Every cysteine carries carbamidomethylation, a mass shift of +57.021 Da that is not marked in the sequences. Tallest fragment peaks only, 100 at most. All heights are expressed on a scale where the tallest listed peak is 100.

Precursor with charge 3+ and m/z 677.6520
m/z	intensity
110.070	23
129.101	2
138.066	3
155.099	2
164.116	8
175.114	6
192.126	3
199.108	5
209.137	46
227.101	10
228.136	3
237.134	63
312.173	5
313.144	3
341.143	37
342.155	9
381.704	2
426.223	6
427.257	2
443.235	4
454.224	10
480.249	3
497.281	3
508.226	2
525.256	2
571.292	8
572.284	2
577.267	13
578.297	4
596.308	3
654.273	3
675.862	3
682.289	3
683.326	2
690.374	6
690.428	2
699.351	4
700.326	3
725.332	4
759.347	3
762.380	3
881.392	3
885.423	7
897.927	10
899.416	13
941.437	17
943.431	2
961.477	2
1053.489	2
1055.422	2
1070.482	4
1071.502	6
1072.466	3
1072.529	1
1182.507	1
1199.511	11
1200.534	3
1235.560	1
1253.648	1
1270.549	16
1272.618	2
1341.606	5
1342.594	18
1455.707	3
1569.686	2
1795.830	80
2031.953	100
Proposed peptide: HVPENIAAEEGGQQQMHR, probability 90%
Mods: none | Molecular formula: C83H131N29O29S | Precursor mass error: -2.3 ppm | Matched intensity: 39% | Cleavages seen: 8 of 17 | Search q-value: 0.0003 | Neutral mass: 2029.934 Da
Labelled peaks: y2 at 312.173, y8 at 941.437, y9 at 1070.482, y10 at 1199.511, y11 at 1270.549, y12 at 1341.606, y16^2 at 897.927, b2 at 237.134, b5 at 577.267, b9 at 961.477, y10-17 at 1182.507, a2 at 209.137, internal PEN at 341.143, imm H at 110.070

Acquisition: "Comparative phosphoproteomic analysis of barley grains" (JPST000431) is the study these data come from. The study asks how abscisic acid signalling through protein phosphorylation changes during after-ripening, when barley seed dormancy is lost. Phosphoproteomes of embryos from barley grains were compared. Conditions of this sample: organism: Hordeum vulgare; material: seed embryo; extract: phosphopeptide enrichment (HAMMOC). Protein cleavage by trypsin. Spectrometer: TripleTOF 5600.